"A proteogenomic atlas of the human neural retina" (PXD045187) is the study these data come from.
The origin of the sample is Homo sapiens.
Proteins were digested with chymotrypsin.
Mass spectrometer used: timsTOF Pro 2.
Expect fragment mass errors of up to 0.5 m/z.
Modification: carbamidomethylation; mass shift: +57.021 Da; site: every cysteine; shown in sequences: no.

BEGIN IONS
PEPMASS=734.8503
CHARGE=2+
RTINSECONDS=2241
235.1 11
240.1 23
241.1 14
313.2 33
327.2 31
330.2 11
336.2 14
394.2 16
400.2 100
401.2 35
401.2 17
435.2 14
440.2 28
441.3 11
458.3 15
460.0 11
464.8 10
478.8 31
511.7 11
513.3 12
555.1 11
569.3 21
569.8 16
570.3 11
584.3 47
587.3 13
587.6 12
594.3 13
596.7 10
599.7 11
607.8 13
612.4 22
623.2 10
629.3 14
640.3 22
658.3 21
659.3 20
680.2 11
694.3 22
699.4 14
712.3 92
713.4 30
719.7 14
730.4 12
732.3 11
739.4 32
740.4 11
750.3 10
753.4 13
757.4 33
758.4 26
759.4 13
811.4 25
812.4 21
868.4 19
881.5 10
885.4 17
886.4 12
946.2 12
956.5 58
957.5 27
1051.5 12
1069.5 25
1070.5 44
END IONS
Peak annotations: 240.1 b(2)-H2O; 313.2 y(2); 327.2 b(3)-H2O; 400.2 y(3); 401.2 y(3) 13C; 440.2 b(4)-H2O; 458.3 b(4); 513.3 y(4); 569.3 b(5)-H2O; 584.3 y(5); 587.3 b(5); 640.3 b(6)-H2O; 658.3 b(6); 694.3 y(6)-H2O; 712.3 y(6); 713.4 y(6) 13C; 739.4 b(7)-H2O; 757.4 b(7); 811.4 y(7); 868.4 b(8)-NH3; 885.4 b(8); 886.4 b(8) 13C; 956.5 b(9); 957.5 b(9) 13C; 1051.5 b(10)-H2O; 1069.5 b(10)
Call: EQSIEAVQAISM[+15.9949]F 99%
PTMs: oxidation on M12
Monoisotopic mass: 1467.6915 Da
Error: -3.7 ppm
Share of listed intensity explained: 59%
Protein match: Heterogeneous nuclear ribonucleoprotein M (HNRNPM, P52272)
Organism: Homo sapiens
Order not fixed by the main ion series: E1-I4, M12-F13